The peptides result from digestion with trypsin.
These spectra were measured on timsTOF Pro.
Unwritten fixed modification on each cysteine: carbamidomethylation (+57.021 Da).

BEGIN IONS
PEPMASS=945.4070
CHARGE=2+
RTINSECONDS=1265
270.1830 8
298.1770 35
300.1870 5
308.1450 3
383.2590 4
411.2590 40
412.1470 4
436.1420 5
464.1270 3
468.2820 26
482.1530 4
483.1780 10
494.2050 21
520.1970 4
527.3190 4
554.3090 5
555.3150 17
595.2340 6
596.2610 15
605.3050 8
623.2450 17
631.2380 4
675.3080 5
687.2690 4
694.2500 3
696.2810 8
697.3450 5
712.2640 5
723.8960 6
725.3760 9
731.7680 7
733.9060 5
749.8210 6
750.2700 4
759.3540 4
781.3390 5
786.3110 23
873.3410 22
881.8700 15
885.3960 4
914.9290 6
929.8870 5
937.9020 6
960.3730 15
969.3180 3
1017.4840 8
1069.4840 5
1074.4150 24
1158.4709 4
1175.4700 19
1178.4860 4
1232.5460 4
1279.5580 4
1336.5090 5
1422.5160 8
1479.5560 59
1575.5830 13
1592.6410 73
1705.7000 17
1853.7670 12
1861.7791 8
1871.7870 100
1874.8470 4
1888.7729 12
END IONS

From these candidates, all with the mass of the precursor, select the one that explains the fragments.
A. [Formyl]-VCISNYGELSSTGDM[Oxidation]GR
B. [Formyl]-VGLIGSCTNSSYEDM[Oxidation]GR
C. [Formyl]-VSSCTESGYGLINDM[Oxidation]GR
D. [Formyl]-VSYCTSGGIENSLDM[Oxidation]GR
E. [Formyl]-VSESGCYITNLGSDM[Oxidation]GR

Candidate B, [Formyl]-VGLIGSCTNSSYEDM[Oxidation]GR.

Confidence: 90%
Ion assignments: 270.18 [a3+], 298.18 [b3+], 411.26 [b4+], 468.28 [b5+], 494.21 [y4+], 527.32 [a6+], 555.32 [b6+], 623.25 [y5+], 697.35 [b7-H2O+], 731.77 [y13-NH3++], 786.31 [y6+], 873.34 [y7+], 881.87 [y16++], 960.37 [y8+], 1017.48 [b10+], 1074.42 [y9+], 1175.47 [y10+], 1422.52 [y12+], 1479.56 [y13+], 1575.58 [y14-NH3+], 1592.64 [y14+], 1705.70 [y15+]